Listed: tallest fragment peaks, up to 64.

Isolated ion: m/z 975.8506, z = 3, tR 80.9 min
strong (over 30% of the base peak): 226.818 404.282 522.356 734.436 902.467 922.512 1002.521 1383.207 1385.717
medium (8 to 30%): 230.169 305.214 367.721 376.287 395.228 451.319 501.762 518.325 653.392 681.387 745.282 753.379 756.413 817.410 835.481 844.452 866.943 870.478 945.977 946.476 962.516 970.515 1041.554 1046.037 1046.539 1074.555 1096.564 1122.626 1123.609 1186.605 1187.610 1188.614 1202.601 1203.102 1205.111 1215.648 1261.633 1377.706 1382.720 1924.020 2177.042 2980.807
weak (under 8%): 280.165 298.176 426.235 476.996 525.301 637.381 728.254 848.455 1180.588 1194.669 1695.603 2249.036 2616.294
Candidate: none found

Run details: Digestion enzyme: trypsin. Note that the instrument was Orbitrap Fusion Lumos.